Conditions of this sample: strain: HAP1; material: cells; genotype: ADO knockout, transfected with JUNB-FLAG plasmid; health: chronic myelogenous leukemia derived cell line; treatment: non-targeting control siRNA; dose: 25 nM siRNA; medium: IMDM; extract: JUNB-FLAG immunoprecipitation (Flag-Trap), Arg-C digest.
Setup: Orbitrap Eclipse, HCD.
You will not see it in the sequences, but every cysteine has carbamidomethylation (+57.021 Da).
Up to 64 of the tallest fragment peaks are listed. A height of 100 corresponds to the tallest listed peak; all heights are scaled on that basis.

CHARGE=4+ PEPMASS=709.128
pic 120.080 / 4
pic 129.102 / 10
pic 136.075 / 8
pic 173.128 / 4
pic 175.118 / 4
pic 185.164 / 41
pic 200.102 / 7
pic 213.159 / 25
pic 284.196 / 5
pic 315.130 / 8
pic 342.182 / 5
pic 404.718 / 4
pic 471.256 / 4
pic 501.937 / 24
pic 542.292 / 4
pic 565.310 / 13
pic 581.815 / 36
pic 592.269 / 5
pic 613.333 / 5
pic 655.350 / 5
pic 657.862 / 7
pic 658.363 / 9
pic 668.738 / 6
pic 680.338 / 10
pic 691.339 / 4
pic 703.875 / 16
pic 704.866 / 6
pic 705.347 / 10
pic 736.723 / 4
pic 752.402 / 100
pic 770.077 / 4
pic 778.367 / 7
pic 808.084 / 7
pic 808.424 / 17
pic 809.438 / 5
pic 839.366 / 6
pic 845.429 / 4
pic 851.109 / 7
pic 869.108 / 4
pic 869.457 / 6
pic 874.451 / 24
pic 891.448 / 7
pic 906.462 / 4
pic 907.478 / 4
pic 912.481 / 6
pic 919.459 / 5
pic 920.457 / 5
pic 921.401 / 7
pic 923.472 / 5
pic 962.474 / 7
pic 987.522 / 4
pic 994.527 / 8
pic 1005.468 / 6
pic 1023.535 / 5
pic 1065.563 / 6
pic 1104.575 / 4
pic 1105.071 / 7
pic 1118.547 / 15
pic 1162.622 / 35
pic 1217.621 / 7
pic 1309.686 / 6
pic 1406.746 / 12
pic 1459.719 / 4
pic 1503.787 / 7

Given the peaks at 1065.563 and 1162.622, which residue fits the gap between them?
Peak-to-peak difference 97.059; matches proline (P), residue mass 97.053.

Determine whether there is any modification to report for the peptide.
Modifications to report: none.

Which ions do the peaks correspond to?
y_1	175.118
y_5	565.310
y_6	680.338
y_7	808.424
y_7(2+)	404.718
y_9	994.527
y_10	1065.563
y_11	1162.622
y_11(2+)	581.815
y_12	1309.686
y_12(2+)	655.350
y_13	1406.746
y_13(2+)	703.875
y_14	1503.787
y_14(2+)	752.402
y_14(3+)	501.937
y_17(2+)	923.472
y_18(2+)	987.522
y_20(2+)	1104.575
y_20(3+)	736.723
y_22(3+)	808.084
y_24(3+)	874.451
b_2	213.159
b_3	284.196
b_11	1217.621
a_2	185.164
parent-NH3(4+)	704.866
int. AQ	200.102
int. AQD	315.130
int. PPF	342.182
int. KDNL	471.256
imm. F	120.080
imm. Y	136.075
y_20(2+) isotope	1105.071

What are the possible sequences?
VLAQDVYAKDNLPPFPASVKDGYAVR
Confidence: confident, 99%
Not ruled out: none
Likely also present: HGM(ox)FLVRDSSTCPGDYVLSVSENSR (4+), giving y_5 592.269, y_6 691.339, y_7 778.367, y_8 891.448